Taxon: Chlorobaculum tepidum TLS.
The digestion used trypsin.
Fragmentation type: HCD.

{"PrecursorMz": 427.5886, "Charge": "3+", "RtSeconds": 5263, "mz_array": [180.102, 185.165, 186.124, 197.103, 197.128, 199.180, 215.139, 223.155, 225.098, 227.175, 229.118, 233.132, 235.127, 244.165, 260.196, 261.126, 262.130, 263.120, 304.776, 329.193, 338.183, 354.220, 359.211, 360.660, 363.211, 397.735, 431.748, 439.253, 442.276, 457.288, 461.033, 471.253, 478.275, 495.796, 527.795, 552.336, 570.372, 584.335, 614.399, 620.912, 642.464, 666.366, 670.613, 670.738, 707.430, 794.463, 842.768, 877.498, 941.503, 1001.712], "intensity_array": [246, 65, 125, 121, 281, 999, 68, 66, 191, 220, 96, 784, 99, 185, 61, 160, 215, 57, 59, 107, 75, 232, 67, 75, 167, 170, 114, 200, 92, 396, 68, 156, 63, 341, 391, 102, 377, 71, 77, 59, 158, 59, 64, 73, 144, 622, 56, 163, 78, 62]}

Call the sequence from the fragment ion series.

Precursor m/z = 427.5886, charge = 3+, neutral mass = 1279.744 Da.

y-ion series, C-terminus onward, starting at 19.018 (water plus a proton):
y2 244.165: +225.147 = a mass that would fit K + P
y4 457.288: +213.123 = a mass that would fit G + R, or N + V
y5 570.372: +113.084 = L/I
y6 707.430: +137.058 = H
y7 794.463: +87.033 = S
y8 941.503: +147.040 = M(+15.99)
Subtract the last y ion from the whole peptide (MH+): 339.25 = a gap, left open

Reading, N- to C-terminus: <339.25>M(+15.99)SHL<213.123><225.147> (unresolved stretches are given as masses). Leu and Ile weigh the same, so both are written L.

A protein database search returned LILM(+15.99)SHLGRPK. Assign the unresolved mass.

339.25: LIL, 339.252 by calculation
213.123: GR, 213.123 by calculation
225.147: PK, 225.148 by calculation
Its calculated mass is 1279.743 Da, and the precursor gives 1279.744.

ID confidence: high, 99%
Peak annotations: a2 (199.18), int. LM(+15.99)-CO (233.13), y7 (794.46), y4 (457.29), y9 2+ (527.80), y5 (570.37), y9-CH4SO 2+ (495.80), y6 2+ (354.22), b2 (227.18), y8-CH4SO 2+ (439.25), int. SH (225.10), y2 (244.17), y7 2+ (397.74), y8-CH4SO (877.50), int. LM(+15.99) (261.13), y8 2+ (471.25), y6 (707.43), int. SH-CO (197.10), y10-CH4SO 2+ (552.34), y8 (941.50), int. SHL (338.18), y10 2+ (584.34)